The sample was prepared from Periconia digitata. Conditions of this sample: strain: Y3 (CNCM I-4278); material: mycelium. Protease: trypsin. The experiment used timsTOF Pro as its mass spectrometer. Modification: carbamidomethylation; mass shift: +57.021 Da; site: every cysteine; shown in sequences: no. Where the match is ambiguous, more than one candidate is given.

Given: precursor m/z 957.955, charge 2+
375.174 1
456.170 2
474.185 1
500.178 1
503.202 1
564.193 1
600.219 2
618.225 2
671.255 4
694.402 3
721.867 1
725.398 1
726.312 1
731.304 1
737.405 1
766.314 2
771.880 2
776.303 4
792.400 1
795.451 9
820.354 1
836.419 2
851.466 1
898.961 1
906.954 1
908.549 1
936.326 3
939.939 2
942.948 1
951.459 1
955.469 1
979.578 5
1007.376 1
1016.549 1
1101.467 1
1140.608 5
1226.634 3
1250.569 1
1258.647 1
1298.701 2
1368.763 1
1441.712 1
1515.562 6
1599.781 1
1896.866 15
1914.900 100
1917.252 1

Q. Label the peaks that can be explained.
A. 694.402 [y6]; 795.451 [y7]; 908.549 [y8]; 979.578 [y9]; 1226.634 [y11]; 1441.712 [y14]; 771.880 [y15^2+]; 1599.781 [y16]; 474.185 [b5]; 618.225 [b7]; 776.303 [b9]; 936.326 [b10]; 1007.376 [b11]; 456.170 [b5-18]; 600.219 [b7-18]; 671.255 [b8-18]; 1914.900 [p]

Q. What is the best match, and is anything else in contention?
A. EDAGTGSASCALTSYLALK
Confidence: near certain
Next best: -

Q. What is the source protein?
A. Phenazine biosynthesis-like protein (PDIGIT_LOCUS9065, A0A9W4XWG6), residues 238 to 256.

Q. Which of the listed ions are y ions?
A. y6, y7, y8, y9, y11, y14, y15 and y16.

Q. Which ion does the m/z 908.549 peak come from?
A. m/z 908.549 is identified as y8, representing the last 8 residues (LTSYLALK), charge 1+.

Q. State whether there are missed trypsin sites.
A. It has none.